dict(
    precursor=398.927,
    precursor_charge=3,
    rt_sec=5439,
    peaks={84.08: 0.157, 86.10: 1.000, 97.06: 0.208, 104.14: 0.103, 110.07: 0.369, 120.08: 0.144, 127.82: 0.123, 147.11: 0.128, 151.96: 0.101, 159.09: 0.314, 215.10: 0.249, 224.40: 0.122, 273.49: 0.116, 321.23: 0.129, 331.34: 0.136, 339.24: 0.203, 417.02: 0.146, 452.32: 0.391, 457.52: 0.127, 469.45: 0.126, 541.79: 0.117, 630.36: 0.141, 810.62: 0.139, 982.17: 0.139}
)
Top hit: KPILLPSWIK - 90%
Modified residues: none
Elemental formula: C60H99N13O12
Monoisotopic mass: 1193.7536 Da
Taxon: Homo sapiens
Order taken from the database: K1-I3, P6-I9
Explained peaks: 86.10 [immonium L/I]; 452.32 [b4]; 159.09 [immonium W]; 339.24 [b3]; 84.08 [immonium K-NH3]; 630.36 [y5]; 321.23 [b3-H2O]; 147.11 [y1]

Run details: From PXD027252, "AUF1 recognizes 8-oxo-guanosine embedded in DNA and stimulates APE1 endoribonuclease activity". Sample: Homo sapiens. Recorded for this sample: treatment: bait: dsDNA with 8-oxo-riboG. Protease used: trypsin. Instrument and fragmentation method: Q Exactive, HCD.